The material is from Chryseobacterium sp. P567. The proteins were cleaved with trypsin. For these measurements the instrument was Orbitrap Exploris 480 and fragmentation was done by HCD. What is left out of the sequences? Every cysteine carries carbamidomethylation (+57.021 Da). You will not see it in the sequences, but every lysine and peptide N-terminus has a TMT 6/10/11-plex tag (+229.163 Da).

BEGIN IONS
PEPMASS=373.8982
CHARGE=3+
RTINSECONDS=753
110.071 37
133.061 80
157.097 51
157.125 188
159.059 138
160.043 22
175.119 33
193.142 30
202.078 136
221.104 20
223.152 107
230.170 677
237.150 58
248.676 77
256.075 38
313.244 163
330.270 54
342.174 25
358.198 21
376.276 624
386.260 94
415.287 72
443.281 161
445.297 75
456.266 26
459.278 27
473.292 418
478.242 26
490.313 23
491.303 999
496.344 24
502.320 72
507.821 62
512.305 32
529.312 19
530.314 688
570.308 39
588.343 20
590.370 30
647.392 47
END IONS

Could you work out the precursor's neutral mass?
1118.673 Da, from (m/z − 1.00728) × 3.

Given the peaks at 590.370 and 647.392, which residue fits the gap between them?
For a gap of 57.022, the match is glycine (G), with residue mass 57.021.

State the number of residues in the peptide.
The peptide has 7 residues.

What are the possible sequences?
ATAGVDK
Conf.: 0.95
Could also be: nothing close

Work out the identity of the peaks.
157.097	int. GV
230.170	tag ion
237.150	y2-H2O++
376.276	y1
445.297	a3
473.292	b3
491.303	y2
502.320	a4
512.305	b4-H2O
530.314	b4
590.370	y3
647.392	y4

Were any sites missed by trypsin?
It has none.

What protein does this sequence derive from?
TetR/AcrR family transcriptional regulator (EG352_05145, A0AAD0YU54, Chryseobacterium indologenes), residues 43 to 49 (not unique: other genes encoding it, 3).